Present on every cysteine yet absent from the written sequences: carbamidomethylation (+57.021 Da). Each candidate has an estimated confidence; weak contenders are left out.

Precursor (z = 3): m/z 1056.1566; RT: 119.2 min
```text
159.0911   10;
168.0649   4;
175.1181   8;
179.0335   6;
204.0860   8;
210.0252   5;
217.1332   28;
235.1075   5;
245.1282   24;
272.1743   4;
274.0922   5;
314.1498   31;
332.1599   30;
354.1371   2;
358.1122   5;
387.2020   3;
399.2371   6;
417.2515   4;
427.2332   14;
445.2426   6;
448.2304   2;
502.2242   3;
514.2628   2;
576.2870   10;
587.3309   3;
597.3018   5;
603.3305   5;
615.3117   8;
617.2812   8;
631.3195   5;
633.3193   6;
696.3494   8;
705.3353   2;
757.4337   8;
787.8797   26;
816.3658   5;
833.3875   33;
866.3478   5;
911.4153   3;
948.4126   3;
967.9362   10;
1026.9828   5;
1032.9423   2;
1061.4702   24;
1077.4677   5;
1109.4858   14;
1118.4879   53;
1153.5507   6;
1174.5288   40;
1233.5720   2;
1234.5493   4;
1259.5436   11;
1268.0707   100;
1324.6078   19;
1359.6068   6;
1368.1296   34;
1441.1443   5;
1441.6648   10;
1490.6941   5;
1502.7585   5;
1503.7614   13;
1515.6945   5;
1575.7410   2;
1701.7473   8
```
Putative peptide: TSPFSIWINGENMDVLEREDQEQSWR
Confidence: 0.99
Modified residues: none | Chemical formula: C137H204N38O47S | Monoisotopic mass: 3165.4462 Da | Mass error: +0.6 ppm | Protein match: Clusterin (CLUS, C0H9Y2) | Residues: 145-170 | Organism: Salmo salar | Neutral mass: 3165.448 Da
Annotation: 175.1181: y1+, 448.2304: y3+, 576.2870: y4+, 705.3353: y5+, 833.3875: y6+, 948.4126: y7+, 1077.4677: y8+, 1233.5720: y9+, 617.2812: y9++, 787.8797: y12++, 967.9362: y15++, 1174.5288: y19++, 1441.1443: y23++, 633.3193: b6+, 816.3658: y6-NH3+, 1109.4858: y18-NH3++, 502.2242: b5-H2O+, 615.3117: b6-H2O+, 314.1498: internal SPF-H2O, 332.1599: internal SPF, 387.2020: internal SIW, 399.2371: internal LER, 445.2426: internal PFSI, 631.3195: internal PFSIW, 159.0911: Imm-W

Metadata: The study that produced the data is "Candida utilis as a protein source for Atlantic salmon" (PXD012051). The analysed material came from Salmo salar. Sample conditions: material: blood plasma. The proteins underwent trypsin digestion. Instrument for these spectra: Q Exactive.